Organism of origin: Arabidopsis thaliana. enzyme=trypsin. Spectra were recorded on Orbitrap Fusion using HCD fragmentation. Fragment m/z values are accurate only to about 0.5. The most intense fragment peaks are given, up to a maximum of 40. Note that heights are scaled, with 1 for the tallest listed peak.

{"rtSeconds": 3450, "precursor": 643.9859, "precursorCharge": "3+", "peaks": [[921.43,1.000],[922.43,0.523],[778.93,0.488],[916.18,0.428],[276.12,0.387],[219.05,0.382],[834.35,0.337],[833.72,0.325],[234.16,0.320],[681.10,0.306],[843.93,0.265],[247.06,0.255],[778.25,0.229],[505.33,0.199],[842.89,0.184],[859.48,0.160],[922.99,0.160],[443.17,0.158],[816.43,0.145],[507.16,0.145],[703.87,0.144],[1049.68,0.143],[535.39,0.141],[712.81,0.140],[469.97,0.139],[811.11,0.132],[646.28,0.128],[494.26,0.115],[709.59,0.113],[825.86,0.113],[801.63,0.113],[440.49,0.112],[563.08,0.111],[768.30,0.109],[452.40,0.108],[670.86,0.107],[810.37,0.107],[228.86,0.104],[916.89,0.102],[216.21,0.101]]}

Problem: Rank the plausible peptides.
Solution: VFQMM(+15.99)DLKPSDQFISK [90%]; alternatively VFQM(+15.99)MDLKPSDQFISK [10%]
The peaks do not settle the modification site.

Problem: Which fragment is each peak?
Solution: 234.16: y2 | 494.26: y4 | 921.43: y8 | 1049.68: y9 | 712.81: y12²⁺ | 778.25: y13²⁺ | 842.89: y14²⁺ | 916.18: y15²⁺ | 247.06: b2 | 768.30: b6 | 505.33: b8²⁺ | 216.21: y2-H2O | 452.40: y8-H2O²⁺ | 703.87: y12-H2O²⁺ | 219.05: a2 | 922.43: y8 iso1

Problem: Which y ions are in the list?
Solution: y2, y4, y8, y9, y12, y13, y14 and y15.